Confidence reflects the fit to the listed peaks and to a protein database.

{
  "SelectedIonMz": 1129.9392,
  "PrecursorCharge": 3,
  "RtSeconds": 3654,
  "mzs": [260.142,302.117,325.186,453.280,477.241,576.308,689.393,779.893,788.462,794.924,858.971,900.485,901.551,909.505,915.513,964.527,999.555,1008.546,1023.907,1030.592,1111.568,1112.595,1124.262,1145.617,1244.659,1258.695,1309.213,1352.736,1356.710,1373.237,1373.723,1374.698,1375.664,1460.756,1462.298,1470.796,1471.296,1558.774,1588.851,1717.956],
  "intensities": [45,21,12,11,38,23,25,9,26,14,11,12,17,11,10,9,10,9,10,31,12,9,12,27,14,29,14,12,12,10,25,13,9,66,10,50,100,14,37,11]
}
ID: STMKPVQKVLEDSDLKKSDIDEIVLVGGSTR
ID confidence: 99%
Modified residues: none | Molecular formula: C145H251N39O51S | Monoisotopic mass: 3386.7967 Da | Cleavages seen: 17 of 30 | From protein: Endoplasmic reticulum chaperone BiP (HSPA5, P11021) | Residues: 337-367 | Protein's organism: Homo sapiens | Measured neutral mass: 3386.796 Da | Residues the ladder does not order: S1-K4, P5-K8, L10-D12, S13-D14, G27-R31
Ions assigned: 477.241 y5, 576.308 y6, 689.393 y7, 788.462 y8, 901.551 y9, 1030.592 y10, 1145.617 y11, 1258.695 y12, 1373.723 y13, 1460.756 y14, 1588.851 y15, 794.924 y15++, 858.971 y16++, 915.513 y17++, 1244.659 y23++, 1470.796 y27++, 900.485 b8, 999.555 b9, 1356.710 b12, 1558.774 b14, 779.893 b14++, 964.527 b17++, 1462.298 y27-NH3++, 302.117 b3-H2O, 1124.262 parent-NH3+++, 260.142 int(MK), 325.186 int(PVQ), 453.280 int(KPVQ), 1471.296 y27++ 13C

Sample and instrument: The origin of the sample is Homo sapiens. The sample: clinical group: rheumatoid arthritis; material: CD14+ monocytes; method: LC-MS/MS Q Exactive. For digestion, trypsin was used. Fragmentation used: HCD.